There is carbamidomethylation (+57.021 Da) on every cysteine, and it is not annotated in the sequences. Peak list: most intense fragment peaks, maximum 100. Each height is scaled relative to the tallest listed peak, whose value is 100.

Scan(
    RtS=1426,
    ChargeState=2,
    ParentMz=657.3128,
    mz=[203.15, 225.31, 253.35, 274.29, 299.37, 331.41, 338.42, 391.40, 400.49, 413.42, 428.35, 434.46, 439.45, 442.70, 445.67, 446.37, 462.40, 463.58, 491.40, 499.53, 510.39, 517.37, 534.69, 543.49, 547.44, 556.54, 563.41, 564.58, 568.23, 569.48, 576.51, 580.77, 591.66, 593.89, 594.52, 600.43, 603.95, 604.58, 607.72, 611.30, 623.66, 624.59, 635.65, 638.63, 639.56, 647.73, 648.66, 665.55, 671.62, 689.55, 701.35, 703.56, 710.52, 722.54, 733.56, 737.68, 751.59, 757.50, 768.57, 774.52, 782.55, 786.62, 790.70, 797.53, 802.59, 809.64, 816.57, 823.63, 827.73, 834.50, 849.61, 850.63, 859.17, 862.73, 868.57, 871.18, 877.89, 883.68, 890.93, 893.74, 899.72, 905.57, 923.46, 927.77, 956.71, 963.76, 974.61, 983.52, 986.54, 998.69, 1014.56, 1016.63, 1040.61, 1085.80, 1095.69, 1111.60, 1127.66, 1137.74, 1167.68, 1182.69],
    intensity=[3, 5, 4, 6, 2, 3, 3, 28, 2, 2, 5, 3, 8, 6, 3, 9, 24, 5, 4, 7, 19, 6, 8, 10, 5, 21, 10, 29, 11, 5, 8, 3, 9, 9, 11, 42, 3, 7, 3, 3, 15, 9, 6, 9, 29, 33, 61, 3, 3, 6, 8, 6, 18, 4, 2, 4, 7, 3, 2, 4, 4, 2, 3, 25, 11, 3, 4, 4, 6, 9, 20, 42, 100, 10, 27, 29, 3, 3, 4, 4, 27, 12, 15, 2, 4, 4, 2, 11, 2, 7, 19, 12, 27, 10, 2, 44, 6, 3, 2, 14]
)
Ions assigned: 391.40 y3; 462.40 y4; 563.41 y5; 710.52 y6; 797.53 y7; 868.57 y8; 983.52 y9; 1040.61 y10; 1111.60 y11; 556.54 y11 2+; 1182.69 y12; 203.15 b2; 274.29 b3; 446.37 b5; 517.37 b6; 923.46 b10; 1167.68 b12; 428.35 b5-H2O; 834.50 b9-H2O; 905.57 b10-H2O; 648.66 parent-H2O 2+; 463.58 y4 isotope
Ranked matches:
#1 MAAGDASFTAPFK (0.99)
Mods: none; Error: -0.9 ppm; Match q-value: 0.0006; Observed mass: 1312.611 Da; Order taken from the database: P11-F12

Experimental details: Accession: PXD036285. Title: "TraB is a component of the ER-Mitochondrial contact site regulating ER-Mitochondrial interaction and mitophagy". The sample is from Arabidopsis thaliana. Arabidopsis PSB-D cell culture expressing VAP27-1-GSrhino; tandem affinity purification with digitonin or Triton X-100, trypsin digestion, LC-MS/MS on LTQ Orbitrap Velos, label-free. Experimental condition: material: cell suspension culture; strain: PSB-D. Proteins were subjected to digestion with trypsin. The peptides were measured on LTQ Orbitrap Velos. Expect fragment mass errors of up to 0.5 m/z.